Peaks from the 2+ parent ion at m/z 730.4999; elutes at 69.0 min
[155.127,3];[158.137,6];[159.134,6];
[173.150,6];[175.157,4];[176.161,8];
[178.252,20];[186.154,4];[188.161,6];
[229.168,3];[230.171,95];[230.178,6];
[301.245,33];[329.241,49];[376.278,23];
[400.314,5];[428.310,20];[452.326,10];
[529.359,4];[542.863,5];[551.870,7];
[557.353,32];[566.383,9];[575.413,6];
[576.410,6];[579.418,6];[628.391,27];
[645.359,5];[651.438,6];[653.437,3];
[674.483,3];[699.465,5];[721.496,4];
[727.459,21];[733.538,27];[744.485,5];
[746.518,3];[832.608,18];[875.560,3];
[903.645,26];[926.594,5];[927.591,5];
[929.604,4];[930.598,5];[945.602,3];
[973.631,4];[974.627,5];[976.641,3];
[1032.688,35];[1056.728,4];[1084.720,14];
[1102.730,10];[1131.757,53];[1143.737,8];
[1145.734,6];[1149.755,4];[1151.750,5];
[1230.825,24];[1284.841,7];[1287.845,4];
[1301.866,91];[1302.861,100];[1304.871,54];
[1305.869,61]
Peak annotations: [(376.278, "y1"), (733.538, "y2"), (832.608, "y3"), (903.645, "y4"), (452.326, "y4 2+"), (1032.688, "y5"), (1131.757, "y6"), (566.383, "y6 2+"), (329.241, "b1"), (428.310, "b2"), (557.353, "b3"), (628.391, "b4"), (727.459, "b5"), (1084.720, "b6"), (542.863, "b6 2+"), (301.245, "a1"), (400.314, "a2"), (529.359, "a3"), (699.465, "a5"), (1056.728, "a6"), (721.496, "precursor-H2O 2+"), (230.171, "cleaved tag")]
Ranking:
1. [TMT6plex]-VVEAVK[TMT6plex]K[TMT6plex] | confident, 99%
Modified residues: a TMT 6/10/11-plex tag on the N-terminus, a TMT 6/10/11-plex tag on K6 and a TMT 6/10/11-plex tag on K7 | Elemental formula: C59[13C]12H125N12[15N]3O16 | Theoretical neutral mass: 1458.9742 Da | Cleavages seen: 6 of 6 | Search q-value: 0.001 | From protein: Stage 0 sporulation protein A homolog (Dhaf_4140, B8FTQ6) | Protein positions: 111-117 | Protein's organism: Desulfitobacterium hafniense | Order not fixed by the main ion series: none

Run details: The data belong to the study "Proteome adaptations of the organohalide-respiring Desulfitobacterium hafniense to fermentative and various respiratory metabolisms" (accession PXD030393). Species of origin: Desulfitobacterium hafniense DCB-2. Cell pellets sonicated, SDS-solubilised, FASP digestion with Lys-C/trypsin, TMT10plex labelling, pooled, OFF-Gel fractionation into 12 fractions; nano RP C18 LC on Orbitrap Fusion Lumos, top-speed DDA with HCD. Protease used: trypsin. Which instrument and fragmentation? Orbitrap Fusion Lumos and HCD.